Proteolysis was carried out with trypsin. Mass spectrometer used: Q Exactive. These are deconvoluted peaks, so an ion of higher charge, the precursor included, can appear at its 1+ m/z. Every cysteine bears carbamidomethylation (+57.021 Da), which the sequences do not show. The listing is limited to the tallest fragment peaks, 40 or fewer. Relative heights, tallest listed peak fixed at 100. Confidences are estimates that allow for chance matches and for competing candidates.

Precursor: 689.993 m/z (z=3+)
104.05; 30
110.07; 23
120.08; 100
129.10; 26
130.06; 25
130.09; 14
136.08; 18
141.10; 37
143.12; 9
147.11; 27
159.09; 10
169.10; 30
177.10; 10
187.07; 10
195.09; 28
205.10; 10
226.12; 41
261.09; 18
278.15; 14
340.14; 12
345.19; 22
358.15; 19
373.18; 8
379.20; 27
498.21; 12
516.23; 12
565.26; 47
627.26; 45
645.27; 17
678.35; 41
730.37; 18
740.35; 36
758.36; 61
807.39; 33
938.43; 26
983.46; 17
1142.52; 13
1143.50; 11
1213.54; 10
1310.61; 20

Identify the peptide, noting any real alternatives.
HGYWTLPAGFMELGETMK 99%

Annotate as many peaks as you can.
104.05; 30 immonium M
110.07; 23 immonium H
120.08; 100 immonium F
129.10; 26 y1-H2O
130.06; 25 none
130.09; 14 y1-NH3
136.08; 18 immonium Y
141.10; 37 PA-CO internal
143.12; 9 none
147.11; 27 y1
159.09; 10 immonium W
169.10; 30 PA internal
177.10; 10 GF-CO internal
187.07; 10 GE internal
195.09; 28 b2
205.10; 10 GF internal
226.12; 41 PAG internal
261.09; 18 ME internal
278.15; 14 y2
340.14; 12 b3-H2O
345.19; 22 none
358.15; 19 b3
373.18; 8 PAGF internal
379.20; 27 y3
498.21; 12 none
516.23; 12 none
565.26; 47 y5
627.26; 45 b5-H2O
645.27; 17 b5
678.35; 41 y6
730.37; 18 a6
740.35; 36 b6-H2O
758.36; 61 b6
807.39; 33 y7
938.43; 26 y8
983.46; 17 b9
1142.52; 13 y10
1143.50; 11 none
1213.54; 10 y11
1310.61; 20 y12

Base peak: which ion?
Ion: immonium F. m/z: 120.08. Corresponds to the immonium ion of phenylalanine.

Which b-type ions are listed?
b2, b3, b5, b6 and b9.